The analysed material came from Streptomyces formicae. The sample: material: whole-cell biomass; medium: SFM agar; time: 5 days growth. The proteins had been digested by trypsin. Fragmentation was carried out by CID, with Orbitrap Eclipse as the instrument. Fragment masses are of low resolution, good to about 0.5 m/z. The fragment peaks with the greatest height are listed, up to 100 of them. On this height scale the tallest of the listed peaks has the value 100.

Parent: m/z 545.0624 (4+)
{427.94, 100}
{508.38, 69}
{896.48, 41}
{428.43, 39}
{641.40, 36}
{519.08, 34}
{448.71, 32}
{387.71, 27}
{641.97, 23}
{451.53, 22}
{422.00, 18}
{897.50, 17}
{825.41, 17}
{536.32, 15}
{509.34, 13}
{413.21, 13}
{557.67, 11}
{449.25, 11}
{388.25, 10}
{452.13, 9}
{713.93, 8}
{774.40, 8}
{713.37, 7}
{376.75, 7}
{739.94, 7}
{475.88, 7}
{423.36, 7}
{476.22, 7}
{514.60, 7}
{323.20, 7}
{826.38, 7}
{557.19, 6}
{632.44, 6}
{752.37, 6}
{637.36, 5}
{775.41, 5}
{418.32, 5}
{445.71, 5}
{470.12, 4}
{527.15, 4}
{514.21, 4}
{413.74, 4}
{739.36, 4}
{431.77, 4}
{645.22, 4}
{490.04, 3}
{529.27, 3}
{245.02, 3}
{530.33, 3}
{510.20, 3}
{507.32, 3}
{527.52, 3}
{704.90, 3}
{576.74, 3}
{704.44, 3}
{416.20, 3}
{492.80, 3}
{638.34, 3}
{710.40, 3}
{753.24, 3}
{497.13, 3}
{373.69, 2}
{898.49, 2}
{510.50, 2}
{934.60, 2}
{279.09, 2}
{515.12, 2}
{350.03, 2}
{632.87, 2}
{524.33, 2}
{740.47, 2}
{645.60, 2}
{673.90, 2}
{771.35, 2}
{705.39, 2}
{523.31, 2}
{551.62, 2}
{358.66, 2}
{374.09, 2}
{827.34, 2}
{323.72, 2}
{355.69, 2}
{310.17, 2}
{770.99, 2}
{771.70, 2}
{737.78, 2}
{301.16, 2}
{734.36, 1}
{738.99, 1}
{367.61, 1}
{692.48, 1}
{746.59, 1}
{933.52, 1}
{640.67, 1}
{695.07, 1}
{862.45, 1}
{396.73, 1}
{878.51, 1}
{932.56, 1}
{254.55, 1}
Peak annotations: y6³⁺ = 427.94; y2 = 508.38; b5 = 896.48; y6²⁺ = 641.40; b5²⁺ = 448.71; y1 = 451.53; b5 iso1 = 897.50; b4 = 825.41; y2 iso1 = 509.34; b4²⁺ = 413.21; b4 iso1 = 826.38; y4 = 752.37; y3 = 637.36; b1 = 418.32; y3 iso1 = 638.34; b3 = 710.40; y4 iso1 = 753.24
Assignment: (tmtpro)-IEYDAPK(tmtpro)DEGK(tmtpro) [firm]
Modified residues: a TMTpro tag on the N-terminus, a TMTpro tag on K7 and a TMTpro tag on K11
Formula: C79[13C]21H160N16[15N]6O30
Monoisotopic mass: 2176.2197 Da
Precursor error: +0.3 ppm
Intensity explained: 48%
Bond coverage: 8 of 10
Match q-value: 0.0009
Neutral mass: 2176.220 Da